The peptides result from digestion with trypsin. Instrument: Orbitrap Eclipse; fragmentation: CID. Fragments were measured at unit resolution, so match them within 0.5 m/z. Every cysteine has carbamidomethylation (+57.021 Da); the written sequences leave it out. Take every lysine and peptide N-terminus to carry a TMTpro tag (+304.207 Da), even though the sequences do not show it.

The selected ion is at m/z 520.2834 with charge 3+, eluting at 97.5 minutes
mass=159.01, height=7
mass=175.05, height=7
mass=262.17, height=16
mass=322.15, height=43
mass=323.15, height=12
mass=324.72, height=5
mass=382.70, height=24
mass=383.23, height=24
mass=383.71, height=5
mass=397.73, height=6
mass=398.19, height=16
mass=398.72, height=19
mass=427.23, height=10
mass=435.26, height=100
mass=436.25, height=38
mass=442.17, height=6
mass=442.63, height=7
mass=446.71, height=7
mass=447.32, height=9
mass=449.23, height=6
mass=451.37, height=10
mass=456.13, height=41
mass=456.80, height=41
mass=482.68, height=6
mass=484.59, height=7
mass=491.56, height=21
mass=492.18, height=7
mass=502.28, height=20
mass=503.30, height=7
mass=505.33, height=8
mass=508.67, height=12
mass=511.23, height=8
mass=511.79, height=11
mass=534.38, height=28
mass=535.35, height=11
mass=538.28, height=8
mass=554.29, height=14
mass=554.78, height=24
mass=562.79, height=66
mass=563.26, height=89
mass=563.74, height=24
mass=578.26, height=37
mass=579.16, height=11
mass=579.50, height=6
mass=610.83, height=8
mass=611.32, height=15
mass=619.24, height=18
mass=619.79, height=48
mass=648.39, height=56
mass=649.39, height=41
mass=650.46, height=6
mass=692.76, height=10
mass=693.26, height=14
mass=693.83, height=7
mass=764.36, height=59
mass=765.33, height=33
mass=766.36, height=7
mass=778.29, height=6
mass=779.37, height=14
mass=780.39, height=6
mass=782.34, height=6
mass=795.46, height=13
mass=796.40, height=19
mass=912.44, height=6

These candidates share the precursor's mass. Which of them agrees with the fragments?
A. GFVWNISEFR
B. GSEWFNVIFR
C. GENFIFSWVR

Candidate B: GSEWFNVIFR. A count of matched b and y ions gives 6 for A, 12 for B and 3 for C.

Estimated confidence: almost certain, 99%
Ion assignments: 159.01 [immonium W], 175.05 [y1], 322.15 [y2], 324.72 [y5²⁺], 382.70 [b4²⁺], 398.72 [y6²⁺], 435.26 [y3], 436.25 [y3 iso1], 447.32 [b5-H2O²⁺], 449.23 [b2], 456.13 [b5²⁺], 491.56 [y7²⁺], 534.38 [y4], 535.35 [y4 iso1], 563.26 [b7²⁺], 578.26 [b3], 579.16 [b3 iso1], 619.79 [b8²⁺], 648.39 [y5], 693.26 [b9²⁺], 764.36 [b4], 765.33 [b4 iso1], 795.46 [y6]